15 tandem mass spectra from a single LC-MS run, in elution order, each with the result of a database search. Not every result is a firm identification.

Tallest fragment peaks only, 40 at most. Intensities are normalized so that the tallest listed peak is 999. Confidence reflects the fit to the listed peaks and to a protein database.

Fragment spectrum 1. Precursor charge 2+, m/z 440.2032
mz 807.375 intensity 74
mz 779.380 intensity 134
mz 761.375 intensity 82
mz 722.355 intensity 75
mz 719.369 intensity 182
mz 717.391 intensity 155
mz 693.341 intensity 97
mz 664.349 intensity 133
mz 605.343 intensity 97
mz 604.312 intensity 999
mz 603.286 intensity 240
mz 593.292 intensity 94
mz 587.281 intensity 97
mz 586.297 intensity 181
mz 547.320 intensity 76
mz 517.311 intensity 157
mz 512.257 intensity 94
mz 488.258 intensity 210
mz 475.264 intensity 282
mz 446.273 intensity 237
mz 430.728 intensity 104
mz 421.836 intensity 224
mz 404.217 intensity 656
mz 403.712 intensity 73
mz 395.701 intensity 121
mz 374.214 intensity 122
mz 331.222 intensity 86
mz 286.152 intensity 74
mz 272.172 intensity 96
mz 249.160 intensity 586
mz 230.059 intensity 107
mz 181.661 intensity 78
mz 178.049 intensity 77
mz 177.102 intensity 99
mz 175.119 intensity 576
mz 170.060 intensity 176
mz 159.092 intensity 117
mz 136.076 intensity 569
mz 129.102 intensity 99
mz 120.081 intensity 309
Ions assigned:
175.12	y1
446.27	y4
719.37	y7
547.32	y5
First choice: C(cam)DGTSALR
Confidence: 0.90
Alternative assignments: nothing close
Stretches of unproven order: D2-G3, S5-L7
Another precursor seems to contribute: AGFDNAQR, 2+, precursor 439.71. Ions: y3 374.21, y4 488.26, y5 603.29, y7 807.38

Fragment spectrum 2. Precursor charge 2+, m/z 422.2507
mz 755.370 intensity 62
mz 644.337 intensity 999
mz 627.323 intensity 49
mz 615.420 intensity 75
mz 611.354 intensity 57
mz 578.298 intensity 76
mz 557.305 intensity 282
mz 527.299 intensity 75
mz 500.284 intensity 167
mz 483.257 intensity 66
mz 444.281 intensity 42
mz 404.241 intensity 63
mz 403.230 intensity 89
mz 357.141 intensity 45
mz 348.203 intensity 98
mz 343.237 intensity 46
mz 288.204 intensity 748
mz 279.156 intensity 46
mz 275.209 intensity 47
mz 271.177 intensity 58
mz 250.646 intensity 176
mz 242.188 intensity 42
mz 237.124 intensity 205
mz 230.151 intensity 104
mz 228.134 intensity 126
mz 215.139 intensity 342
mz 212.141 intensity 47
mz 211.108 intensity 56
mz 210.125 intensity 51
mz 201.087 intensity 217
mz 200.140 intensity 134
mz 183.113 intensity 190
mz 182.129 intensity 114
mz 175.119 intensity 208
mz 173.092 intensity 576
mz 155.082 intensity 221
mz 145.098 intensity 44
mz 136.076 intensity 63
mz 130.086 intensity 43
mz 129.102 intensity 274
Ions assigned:
215.14	y2
200.14	a2
228.13	b2
483.26	b5-18
611.35	b6-18
211.11	b2-17
210.13	b2-18
343.24	y3
444.28	y4
First choice: QVTATKPV
Confidence: 0.90
Alternative assignments: nothing close
Stretches of unproven order: Q1-V2, T3-A4, P7-V8

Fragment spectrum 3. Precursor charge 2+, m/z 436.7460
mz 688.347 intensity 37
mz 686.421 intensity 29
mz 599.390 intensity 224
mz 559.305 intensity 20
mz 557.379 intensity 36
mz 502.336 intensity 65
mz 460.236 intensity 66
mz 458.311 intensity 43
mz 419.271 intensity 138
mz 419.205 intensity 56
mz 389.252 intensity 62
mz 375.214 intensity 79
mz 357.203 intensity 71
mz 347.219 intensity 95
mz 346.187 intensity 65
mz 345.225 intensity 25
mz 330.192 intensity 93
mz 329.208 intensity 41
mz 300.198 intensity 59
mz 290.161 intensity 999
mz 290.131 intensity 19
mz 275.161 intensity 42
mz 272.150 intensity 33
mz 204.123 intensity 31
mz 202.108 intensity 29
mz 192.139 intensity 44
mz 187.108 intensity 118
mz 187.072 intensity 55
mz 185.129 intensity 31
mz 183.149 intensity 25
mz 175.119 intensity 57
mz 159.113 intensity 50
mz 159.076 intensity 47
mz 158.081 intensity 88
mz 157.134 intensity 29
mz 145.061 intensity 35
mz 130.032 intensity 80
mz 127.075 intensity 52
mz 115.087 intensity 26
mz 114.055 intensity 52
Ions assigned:
599.39	y5
502.34	y4
389.25	y3
300.20	y5^2
175.12	y1
145.06	b2
First choice: SGEPLTIR
Confidence: 0.99
Alternative assignments: nothing close
Stretches of unproven order: S1-G2, T6-I7

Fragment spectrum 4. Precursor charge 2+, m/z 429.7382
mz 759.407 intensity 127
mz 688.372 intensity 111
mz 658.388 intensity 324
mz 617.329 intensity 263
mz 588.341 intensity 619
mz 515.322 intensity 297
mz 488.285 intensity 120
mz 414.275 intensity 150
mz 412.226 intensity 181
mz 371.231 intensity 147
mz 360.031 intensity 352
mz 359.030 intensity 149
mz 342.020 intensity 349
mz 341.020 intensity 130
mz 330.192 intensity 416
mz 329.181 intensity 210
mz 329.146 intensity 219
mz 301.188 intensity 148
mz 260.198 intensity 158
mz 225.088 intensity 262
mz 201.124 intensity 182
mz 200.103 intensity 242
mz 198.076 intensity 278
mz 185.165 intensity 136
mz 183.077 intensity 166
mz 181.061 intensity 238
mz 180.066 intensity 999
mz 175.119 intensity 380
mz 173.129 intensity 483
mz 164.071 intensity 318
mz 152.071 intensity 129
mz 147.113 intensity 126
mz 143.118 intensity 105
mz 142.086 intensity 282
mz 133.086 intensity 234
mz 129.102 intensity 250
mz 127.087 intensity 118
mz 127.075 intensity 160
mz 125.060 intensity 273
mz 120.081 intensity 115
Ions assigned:
175.12	y1
759.41	y7
688.37	y6
143.12	a2
First choice: VAELAAER
Confidence: 0.90
Alternative assignments: nothing close
Stretches of unproven order: E3-E7

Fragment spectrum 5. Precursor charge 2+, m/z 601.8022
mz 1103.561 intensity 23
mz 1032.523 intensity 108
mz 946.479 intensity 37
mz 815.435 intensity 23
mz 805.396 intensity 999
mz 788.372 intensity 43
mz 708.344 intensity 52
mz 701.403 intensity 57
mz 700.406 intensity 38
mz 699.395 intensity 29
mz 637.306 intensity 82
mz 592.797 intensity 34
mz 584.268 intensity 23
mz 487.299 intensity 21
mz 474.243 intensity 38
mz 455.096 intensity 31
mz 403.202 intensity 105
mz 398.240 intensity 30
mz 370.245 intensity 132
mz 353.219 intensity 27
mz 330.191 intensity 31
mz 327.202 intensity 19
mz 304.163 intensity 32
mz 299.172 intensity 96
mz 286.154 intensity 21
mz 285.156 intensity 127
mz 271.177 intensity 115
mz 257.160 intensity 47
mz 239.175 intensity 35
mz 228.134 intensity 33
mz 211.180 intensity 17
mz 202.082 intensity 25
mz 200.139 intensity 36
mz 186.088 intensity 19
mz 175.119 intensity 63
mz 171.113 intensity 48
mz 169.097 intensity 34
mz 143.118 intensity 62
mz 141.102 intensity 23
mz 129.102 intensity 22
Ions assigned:
175.12	y1
701.40	y6
946.48	y8
592.80	precursor-18^2
815.44	y7
487.30	y4
First choice: QQMNVDLQAR
Confidence: 0.90
Alternative assignments: nothing close
Stretches of unproven order: V5-D6, L7-A9
Another precursor seems to contribute: VAGGIPAYGNQR, 2+, precursor 601.82. Ions: b2 171.11, b3 228.13, b4 285.16, b5 398.24, y4 474.24, y5 637.31, y6 708.34, y7 805.40, y10 1032.52, y11 1103.56

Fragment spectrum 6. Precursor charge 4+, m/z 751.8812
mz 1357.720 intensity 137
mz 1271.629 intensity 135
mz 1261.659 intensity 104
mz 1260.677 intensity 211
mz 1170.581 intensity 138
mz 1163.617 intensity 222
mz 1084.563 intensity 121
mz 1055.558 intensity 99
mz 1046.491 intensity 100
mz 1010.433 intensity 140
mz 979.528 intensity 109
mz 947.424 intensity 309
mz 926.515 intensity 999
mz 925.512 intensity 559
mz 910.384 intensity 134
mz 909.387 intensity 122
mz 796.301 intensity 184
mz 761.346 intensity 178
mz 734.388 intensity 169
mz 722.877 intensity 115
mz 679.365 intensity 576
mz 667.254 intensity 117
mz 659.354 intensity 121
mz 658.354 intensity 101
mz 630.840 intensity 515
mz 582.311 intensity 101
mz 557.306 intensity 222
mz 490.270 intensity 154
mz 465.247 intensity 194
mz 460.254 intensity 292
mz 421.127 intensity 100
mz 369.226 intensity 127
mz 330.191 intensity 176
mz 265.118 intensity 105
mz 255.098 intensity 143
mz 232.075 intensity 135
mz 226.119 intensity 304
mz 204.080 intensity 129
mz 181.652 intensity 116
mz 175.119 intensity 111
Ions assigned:
679.37	y12^2
630.84	y11^2
1163.62	y10
1260.68	y11
465.25	internal PQPAA
490.27	y8^2
255.10	b2-18
1357.72	y12
369.23	y3
722.88	y13^2
175.12	y1
979.53	y8
658.35	y19^3
582.31	y10^2
First choice: (ac)-TETPQPAAPPPSAATTSPPPSPQQEKPPR
Confidence: 0.90
Alternative assignments: nothing close
Stretches of unproven order: T1-P10, P11-T16, P20-S21, P22-K26
Another precursor seems to contribute: AQEEVWGEDPSTR, 2+, precursor 752.34. Ions: y4 460.25, y7 761.35, y8 947.42, y9 1046.49

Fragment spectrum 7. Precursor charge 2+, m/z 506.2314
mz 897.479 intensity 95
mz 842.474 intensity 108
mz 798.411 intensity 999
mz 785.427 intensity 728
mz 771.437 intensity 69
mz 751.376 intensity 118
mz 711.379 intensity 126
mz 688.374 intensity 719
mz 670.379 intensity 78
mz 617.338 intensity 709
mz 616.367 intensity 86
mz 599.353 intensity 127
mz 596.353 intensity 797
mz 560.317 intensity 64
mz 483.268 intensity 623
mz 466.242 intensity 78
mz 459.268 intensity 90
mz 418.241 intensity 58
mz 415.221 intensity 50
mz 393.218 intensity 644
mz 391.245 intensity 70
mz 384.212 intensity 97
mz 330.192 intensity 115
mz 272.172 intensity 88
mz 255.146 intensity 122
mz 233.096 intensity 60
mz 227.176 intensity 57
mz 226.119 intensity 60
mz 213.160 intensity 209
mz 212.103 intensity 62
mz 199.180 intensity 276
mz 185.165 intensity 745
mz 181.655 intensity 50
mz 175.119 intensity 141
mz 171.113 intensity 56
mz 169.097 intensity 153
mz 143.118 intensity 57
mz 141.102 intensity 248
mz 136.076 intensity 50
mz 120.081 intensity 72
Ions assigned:
175.12	y1
751.38	y7
120.08	imm F
233.10	a2
418.24	y4
First choice: MEFADGSVR
Confidence: 0.90
Alternative assignments: nothing close
Stretches of unproven order: M1-E2, F3-D5, G6-V8
Another precursor seems to contribute: LVSDIPNPR, 2+, precursor 505.79. Ions: b2 213.16, y2 272.17, b4 415.22, y4 483.27, y5 596.35, y6 711.38, y7 798.41, y8 897.48

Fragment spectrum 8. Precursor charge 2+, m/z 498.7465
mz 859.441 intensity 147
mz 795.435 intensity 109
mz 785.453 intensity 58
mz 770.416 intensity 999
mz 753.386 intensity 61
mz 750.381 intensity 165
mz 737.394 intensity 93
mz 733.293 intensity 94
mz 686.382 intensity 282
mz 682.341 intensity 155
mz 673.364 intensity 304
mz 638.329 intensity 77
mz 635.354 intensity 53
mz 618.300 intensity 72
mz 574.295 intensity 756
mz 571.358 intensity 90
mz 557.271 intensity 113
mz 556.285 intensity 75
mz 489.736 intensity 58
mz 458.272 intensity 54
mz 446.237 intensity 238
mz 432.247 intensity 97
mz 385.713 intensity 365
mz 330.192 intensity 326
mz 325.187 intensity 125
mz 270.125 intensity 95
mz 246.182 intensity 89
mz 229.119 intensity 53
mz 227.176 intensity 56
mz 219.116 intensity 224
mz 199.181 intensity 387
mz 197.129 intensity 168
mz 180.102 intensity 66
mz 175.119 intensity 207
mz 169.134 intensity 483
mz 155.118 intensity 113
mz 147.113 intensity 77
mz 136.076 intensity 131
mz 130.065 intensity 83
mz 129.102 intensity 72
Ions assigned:
686.38	y6-64
219.12	a2
175.12	y1
750.38	y6
571.36	y5-64
489.74	precursor-18^2
785.45	y7-64
458.27	y4-64
635.35	y5
First choice: M(ox)VDLM(ox)ISR
Confidence: 0.90
Alternative assignments: nothing close
Stretches of unproven order: M1-V2, L4-S7
Another precursor seems to contribute: LIPVQAAER, 2+, precursor 498.80. Ions: b2 227.18, y4 446.24, y5 574.30, y6 673.36, y7 770.42

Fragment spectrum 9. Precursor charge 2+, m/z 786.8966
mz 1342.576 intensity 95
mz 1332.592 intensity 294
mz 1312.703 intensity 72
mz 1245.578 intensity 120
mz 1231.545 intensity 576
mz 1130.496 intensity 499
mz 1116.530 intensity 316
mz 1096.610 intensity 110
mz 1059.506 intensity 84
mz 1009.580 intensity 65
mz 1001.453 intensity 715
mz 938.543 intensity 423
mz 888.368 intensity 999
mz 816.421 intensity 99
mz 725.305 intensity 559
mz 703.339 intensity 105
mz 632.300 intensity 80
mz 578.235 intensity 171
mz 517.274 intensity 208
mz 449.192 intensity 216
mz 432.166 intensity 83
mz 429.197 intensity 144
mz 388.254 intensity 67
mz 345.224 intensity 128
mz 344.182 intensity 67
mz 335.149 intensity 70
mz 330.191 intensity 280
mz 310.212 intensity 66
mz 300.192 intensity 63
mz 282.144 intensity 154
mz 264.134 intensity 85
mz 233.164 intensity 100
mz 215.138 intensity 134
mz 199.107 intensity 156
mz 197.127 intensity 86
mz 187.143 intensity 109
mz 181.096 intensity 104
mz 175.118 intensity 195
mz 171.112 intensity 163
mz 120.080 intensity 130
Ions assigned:
1116.53	y12
517.27	y5
175.12	y1
429.20	internal ELAD
215.14	b2
345.22	y3
1245.58	y13
187.14	a2
703.34	y7
816.42	y8
197.13	b2-18
1059.51	y11
632.30	y6
344.18	internal TLE
310.21	b3-18
First choice: LTLEGGGELADGDAVR
Confidence: 0.99
Alternative assignments: nothing close
Stretches of unproven order: L1-T2, G6-E8, G12-D13, A14-V15
Another precursor seems to contribute: GSPTTELYFENC(cam)R, 2+, precursor 787.35. Ions: y2 335.15, y3 449.19, y4 578.24, y5 725.31, y6 888.37, y7 1001.45, y8 1130.50, y9 1231.55, y10 1332.59

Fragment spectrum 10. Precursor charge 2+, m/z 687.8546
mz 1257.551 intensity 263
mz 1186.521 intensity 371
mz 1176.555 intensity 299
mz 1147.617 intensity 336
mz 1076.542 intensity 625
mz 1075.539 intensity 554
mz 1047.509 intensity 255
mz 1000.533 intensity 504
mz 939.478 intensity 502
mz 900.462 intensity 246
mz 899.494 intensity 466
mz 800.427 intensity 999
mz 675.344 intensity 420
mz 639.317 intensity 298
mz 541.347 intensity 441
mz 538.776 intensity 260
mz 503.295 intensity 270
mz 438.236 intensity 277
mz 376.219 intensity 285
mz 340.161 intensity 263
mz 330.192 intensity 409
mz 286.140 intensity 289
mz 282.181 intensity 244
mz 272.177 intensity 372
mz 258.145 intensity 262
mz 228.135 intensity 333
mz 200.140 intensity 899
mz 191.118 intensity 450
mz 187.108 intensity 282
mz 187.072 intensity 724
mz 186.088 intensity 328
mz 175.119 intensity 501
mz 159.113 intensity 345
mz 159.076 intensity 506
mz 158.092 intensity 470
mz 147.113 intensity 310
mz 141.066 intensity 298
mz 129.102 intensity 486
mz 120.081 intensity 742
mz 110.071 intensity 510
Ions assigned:
120.08	imm F
1076.54	y10
110.07	imm H
939.48	y9
129.10	y1-18
158.09	a2
186.09	b2
147.11	y1
187.11	y2-17
438.24	y4
538.78	y10^2
First choice: NAIHSSIVDFSGK
Confidence: 0.90
Alternative assignments: nothing close
Stretches of unproven order: N1-A2, S5-D9, F10-G12

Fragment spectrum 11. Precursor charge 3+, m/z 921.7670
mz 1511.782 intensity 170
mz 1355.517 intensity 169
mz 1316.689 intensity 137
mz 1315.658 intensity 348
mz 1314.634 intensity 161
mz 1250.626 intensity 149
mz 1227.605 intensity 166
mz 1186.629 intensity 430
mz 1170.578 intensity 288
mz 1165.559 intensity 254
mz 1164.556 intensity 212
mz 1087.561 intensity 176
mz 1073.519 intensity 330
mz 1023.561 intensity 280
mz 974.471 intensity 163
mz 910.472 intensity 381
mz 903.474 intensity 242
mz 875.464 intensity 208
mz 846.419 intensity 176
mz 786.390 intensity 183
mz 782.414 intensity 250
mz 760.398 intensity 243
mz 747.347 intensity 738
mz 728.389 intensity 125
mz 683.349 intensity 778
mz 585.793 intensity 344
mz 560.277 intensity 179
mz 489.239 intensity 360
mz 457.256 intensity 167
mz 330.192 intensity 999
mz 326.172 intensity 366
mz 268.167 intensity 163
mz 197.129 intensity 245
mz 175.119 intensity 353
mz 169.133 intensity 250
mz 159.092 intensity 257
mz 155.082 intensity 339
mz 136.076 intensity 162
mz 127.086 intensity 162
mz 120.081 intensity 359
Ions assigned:
489.24	y4
120.08	imm F
175.12	y1
585.79	y11^2
1073.52	y10
1170.58	y11
159.09	imm W
760.40	y7
1164.56	y23^2
786.39	y15^2
560.28	y5
1227.61	y12
1314.63	y13
First choice: GFSSGGAISVDDVWASGPPTDTVAEANR
Confidence: 0.90
Alternative assignments: nothing close
Stretches of unproven order: G1-G5, G6-V13, W14-A15, P19-D21, T22-V23, E25-N27

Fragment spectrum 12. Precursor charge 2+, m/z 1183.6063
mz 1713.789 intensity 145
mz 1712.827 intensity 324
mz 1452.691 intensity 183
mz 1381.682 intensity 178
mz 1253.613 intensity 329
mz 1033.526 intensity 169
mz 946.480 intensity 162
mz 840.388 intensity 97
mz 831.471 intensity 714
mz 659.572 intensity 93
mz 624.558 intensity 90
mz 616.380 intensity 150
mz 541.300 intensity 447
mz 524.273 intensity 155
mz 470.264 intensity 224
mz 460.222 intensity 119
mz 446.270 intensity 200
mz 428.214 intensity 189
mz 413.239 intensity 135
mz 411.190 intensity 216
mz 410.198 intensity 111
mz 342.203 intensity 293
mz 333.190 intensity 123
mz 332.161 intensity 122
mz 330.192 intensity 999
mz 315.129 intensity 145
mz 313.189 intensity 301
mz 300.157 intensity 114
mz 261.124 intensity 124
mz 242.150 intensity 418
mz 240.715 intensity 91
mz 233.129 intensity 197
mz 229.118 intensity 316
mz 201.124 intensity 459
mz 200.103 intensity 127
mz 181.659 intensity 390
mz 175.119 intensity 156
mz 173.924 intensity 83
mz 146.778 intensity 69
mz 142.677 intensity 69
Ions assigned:
831.47	y8
201.12	a2
541.30	b5
242.15	internal IQ
1253.61	y12
1712.83	y16
229.12	b2
313.19	internal IQA
342.20	b3
470.26	b4
446.27	y4
233.13	internal PY-28
1452.69	y14
1381.68	y13
1033.53	y10
175.12	y1
524.27	b5-17
616.38	y6
200.10	internal QA
261.12	internal PY
333.19	y3
332.16	internal PYA
460.22	internal PYAQ
First choice: DIIQALPYAQGYSDSQGILSAR
Confidence: 0.99
Alternative assignments: nothing close
Stretches of unproven order: D1-I2, P7-Y8, G11-Y12, S13-D14, S15-Q16, G17-I18, S20-A21

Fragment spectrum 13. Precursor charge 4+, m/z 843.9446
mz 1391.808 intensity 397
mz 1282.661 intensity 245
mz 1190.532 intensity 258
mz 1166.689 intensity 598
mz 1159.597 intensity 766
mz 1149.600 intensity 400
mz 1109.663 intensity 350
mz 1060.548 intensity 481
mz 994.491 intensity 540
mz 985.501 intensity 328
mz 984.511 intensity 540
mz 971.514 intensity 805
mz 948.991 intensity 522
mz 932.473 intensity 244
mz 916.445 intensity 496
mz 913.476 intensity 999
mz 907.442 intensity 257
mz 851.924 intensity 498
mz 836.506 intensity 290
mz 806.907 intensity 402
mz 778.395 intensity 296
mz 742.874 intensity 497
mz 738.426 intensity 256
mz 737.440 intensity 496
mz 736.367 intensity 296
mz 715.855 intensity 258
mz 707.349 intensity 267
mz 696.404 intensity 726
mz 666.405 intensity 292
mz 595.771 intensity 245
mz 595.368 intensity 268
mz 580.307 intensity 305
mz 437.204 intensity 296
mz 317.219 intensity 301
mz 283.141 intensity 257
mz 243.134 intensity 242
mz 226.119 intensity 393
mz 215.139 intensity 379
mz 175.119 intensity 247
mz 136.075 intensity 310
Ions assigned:
696.40	y13^2
1166.69	y11
1060.55	b11
806.91	b17-18^2
1391.81	y13
1109.66	y10
136.08	imm Y
317.22	y3
778.40	b9-17
707.35	b15-17^2
715.86	b15^2
283.14	internal QPG
738.43	b8
First choice: SPLGQALAGHQPGDTVTYSTPQGPNQVQLLAVK
Confidence: 0.60
Alternative assignments: nothing close
Another precursor seems to contribute: ELETAGVEFASDTDTEVAAHLVAR, 3+, precursor 844.42. Ions: y1 175.12, b2 243.13, y5 595.37, y6 666.41, y7 737.44, y8 836.51

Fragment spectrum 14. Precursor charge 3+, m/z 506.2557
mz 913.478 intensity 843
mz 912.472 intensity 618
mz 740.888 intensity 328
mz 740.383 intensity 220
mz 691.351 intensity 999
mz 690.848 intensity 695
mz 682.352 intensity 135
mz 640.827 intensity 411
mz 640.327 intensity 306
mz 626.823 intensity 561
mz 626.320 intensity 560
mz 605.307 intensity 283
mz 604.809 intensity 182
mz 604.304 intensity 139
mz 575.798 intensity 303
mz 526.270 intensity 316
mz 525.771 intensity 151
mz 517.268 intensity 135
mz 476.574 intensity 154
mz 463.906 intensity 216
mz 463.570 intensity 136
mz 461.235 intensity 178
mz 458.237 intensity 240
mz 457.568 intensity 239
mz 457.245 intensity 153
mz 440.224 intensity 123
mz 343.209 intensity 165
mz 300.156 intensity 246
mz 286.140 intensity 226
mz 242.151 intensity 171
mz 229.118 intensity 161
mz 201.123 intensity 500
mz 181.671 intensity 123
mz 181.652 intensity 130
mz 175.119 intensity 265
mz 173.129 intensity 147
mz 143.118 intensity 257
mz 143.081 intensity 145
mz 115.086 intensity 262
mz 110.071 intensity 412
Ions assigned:
626.82	y10^2 iso1
626.32	y10^2
110.07	imm H
526.27	y8^2
575.80	y9^2
605.31	b11-18^2
175.12	y1
463.91	y11^3 iso1
463.57	y11^3
First choice: AGHTVTVFEREDR
Confidence: 0.90
Alternative assignments: nothing close
Stretches of unproven order: A1-G2, T6-D12

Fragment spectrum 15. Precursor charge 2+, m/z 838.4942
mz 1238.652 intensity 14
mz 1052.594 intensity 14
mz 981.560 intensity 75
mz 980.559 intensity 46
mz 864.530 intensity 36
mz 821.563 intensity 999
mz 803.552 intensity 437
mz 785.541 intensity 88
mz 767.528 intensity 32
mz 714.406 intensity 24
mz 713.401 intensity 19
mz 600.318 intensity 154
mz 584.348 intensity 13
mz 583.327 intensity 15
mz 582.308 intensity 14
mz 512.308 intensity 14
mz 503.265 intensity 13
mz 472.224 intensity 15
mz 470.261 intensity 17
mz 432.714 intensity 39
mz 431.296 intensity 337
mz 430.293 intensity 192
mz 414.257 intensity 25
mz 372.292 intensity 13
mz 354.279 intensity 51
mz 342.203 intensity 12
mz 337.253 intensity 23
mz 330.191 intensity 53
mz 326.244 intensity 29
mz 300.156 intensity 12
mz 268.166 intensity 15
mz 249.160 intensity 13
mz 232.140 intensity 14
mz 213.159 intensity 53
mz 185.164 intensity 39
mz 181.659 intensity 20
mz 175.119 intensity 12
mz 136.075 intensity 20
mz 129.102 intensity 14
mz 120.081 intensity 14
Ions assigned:
600.32	y6
213.16	b2
980.56	y10
185.16	a2
326.24	b3
713.40	y7
129.10	y1-18
503.27	y5
First choice: VILLDAAPAVLPPMGAK
Confidence: 0.90
Alternative assignments: nothing close
Stretches of unproven order: V1-I2, L4-A7, P8-V10, P13-K17

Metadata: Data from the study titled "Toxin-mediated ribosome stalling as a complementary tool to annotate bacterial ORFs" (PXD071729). The sample was prepared from Mycobacterium tuberculosis H37Rv. The proteins underwent trypsin digestion. MS used: Orbitrap Eclipse.